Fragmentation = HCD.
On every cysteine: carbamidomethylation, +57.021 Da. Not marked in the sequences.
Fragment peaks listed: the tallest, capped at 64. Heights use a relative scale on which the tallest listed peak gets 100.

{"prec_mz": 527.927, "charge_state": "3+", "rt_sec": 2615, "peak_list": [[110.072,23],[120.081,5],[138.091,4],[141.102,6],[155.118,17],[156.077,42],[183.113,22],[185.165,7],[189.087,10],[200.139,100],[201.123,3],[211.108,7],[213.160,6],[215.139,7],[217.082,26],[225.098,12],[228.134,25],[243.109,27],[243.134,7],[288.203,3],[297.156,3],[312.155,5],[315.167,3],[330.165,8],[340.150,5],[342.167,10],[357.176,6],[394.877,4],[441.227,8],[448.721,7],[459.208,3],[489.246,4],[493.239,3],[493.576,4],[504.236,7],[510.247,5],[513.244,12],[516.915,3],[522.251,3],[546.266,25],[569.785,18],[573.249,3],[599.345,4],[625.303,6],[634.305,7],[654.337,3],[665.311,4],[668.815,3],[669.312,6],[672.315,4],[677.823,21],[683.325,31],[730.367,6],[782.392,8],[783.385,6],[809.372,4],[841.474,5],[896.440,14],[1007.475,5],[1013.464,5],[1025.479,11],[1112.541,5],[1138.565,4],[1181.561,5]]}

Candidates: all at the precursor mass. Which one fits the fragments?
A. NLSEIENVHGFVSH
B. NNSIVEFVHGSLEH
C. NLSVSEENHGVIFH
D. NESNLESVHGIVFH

The answer is NLSEIENVHGFVSH, option A.

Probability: 99%
Peak annotations: 200.14 -> a2 | 156.08 -> y1 | 683.33 -> y6 | 243.11 -> y2 | 217.08 -> int(SE) | 228.13 -> b2 | 546.27 -> y5 | 110.07 -> immonium H | 183.11 -> int(LS-H2O) | 677.82 -> y12++ | 569.79 -> y10++ | 896.44 -> y8 | 225.10 -> y2-H2O | 513.24 -> y9++ | 1025.48 -> y9 | 342.17 -> y6++ | 189.09 -> int(SE-CO) | 441.23 -> int(VHGF) | 782.39 -> y7 | 330.17 -> int(LSE) | 211.11 -> b2-NH3 | 504.24 -> y9-H2O++ | 634.31 -> y11++ | 243.13 -> int(EI) | 215.14 -> int(EI-CO) | 448.72 -> y8++ | 669.31 -> b6-NH3 | 625.30 -> y11-H2O++ | 357.18 -> int(IEN) | 510.25 -> b9-NH3++ | 1007.48 -> y9-H2O | 312.16 -> int(LSE-H2O) | 120.08 -> immonium F | 489.25 -> y4 | 1138.57 -> y10 | 665.31 -> y6-H2O | 297.16 -> b3-H2O | 668.82 -> y12-H2O++ | 201.12 -> int(LS) | 522.25 -> precursor-NH3+++ | 315.17 -> b3 | 459.21 -> int(SEIE)